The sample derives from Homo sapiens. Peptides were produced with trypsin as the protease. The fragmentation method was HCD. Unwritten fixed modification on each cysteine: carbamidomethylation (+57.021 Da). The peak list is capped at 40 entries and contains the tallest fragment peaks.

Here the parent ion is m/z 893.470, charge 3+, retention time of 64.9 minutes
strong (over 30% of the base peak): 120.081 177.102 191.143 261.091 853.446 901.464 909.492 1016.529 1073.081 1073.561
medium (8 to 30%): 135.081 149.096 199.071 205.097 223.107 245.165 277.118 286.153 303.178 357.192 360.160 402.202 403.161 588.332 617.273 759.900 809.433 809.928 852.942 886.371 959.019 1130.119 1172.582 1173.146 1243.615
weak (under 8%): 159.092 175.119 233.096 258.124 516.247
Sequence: GFESILDVLSVMYINAQLPREQR
Estimated confidence: 0.99
Modified residues: none; Formula: C119H192N32O36S; Intensity explained: 49%; Taxon: Homo sapiens; Observed mass: 2677.388 Da
Assignments:
120.081: imm F
175.119: y1
177.102: a2
205.097: b2
277.118: int(FE)
286.153: y2-17
303.178: y2
403.161: b4-18
516.247: b5-18
588.332: y4
759.900: y12^2
809.433: y13^2
809.928: y13^2 iso1
852.942: y14^2
853.446: y14^2 iso1
909.492: y15^2
959.019: y16^2
1016.529: y17^2
1073.081: y18^2
1173.146: y20^2